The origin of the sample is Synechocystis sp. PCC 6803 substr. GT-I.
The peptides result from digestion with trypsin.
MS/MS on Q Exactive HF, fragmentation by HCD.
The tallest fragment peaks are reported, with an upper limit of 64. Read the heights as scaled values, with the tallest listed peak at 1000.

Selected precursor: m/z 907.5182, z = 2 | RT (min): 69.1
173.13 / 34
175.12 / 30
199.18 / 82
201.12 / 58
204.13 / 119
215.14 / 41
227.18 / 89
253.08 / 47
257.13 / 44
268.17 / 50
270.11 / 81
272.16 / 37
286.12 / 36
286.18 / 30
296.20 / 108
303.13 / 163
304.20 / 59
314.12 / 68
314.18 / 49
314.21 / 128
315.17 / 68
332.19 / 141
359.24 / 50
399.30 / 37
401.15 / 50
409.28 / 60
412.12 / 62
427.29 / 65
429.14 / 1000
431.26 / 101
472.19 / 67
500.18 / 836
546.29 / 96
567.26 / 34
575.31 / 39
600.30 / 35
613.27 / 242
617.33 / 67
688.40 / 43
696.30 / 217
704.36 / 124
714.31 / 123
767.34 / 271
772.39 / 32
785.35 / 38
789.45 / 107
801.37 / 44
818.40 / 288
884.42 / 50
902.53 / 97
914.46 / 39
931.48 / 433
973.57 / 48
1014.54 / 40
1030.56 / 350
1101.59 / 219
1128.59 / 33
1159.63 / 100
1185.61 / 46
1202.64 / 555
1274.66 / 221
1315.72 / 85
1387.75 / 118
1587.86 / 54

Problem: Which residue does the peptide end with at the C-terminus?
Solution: R = arginine.

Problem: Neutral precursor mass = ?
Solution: That works out to 1813.022 Da: (m/z − 1.00728) × 2.

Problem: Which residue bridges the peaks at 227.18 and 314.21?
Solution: The gap comes to 87.03. The residue that fits is serine (S), residue mass 87.03.

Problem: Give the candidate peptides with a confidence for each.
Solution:
1) ILSLLDEGALTLTDAIR (99%)

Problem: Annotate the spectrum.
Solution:
175.12  y1+
199.18  a2+
227.18  b2+
296.20  b3-H2O+
314.21  b3+
359.24  y3+
399.30  a4+
409.28  b4-H2O+
427.29  b4+
575.31  y5+
688.40  y6+
789.45  y7+
902.53  y8+
973.57  y9+
1159.63  y11+
1274.66  y12+
1387.75  y13+
1587.86  y15+

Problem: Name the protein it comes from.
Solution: Slr1537 protein (slr1537, P73422), residues 224 to 240.